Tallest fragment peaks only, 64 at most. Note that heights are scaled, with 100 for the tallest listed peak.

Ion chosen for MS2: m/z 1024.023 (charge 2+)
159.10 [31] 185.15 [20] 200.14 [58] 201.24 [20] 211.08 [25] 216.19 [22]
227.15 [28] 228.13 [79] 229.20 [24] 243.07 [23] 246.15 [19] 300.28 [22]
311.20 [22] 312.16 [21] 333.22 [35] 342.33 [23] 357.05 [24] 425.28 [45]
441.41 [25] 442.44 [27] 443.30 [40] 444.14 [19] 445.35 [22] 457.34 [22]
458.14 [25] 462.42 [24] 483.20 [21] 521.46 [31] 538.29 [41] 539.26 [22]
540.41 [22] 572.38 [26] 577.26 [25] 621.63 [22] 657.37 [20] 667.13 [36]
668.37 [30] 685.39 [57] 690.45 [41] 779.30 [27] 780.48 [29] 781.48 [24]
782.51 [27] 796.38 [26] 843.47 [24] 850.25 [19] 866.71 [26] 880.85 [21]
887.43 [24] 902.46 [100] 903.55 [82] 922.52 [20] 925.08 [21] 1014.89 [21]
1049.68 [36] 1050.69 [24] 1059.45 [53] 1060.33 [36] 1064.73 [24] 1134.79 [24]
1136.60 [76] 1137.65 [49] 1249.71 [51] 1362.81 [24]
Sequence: NINTLEIISFPDIDEWK
Confidence: 99%
Mods: none; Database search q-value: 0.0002; Source protein: Adenylosuccinate synthetase (purA, P57629); Residues: 350-366; Precursor neutral mass: 2046.031 Da
Interpreted peaks:
ion	m/z
y(7)	902.46
b(2)	228.13
y(9)	1136.60
a(2)	200.14
b(6)	685.39
y(10)	1249.71
y(9) isotope	1137.65
b(4)-H2O	425.28
b(5)-H2O	538.29
y(5)	690.45
b(4)	443.30
y(8)	1049.68
y(2)	333.22
imm(W)	159.10
b(7)-H2O	780.48
b(2)-NH3	211.08
y(4)	577.26
y(11)	1362.81
y(8) isotope	1050.69
y(3)	462.42
b(3)	342.33
y(3)-NH3	445.35
precursor-H2O++	1014.89
a(6)	657.37

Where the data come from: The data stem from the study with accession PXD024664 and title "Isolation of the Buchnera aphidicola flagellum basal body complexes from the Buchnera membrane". The specimen is from Buchnera aphidicola str. APS (Acyrthosiphon pisum). Conditions of this sample: strain: APS (symbiont of Acyrthosiphon pisum); material: Buchnera cells isolated from pea aphids; host: Acyrthosiphon pisum line LSR1, 4th instar. Proteolysis: trypsin. Instrument of acquisition: Orbitrap Fusion. Fragment m/z values are accurate only to about 0.5.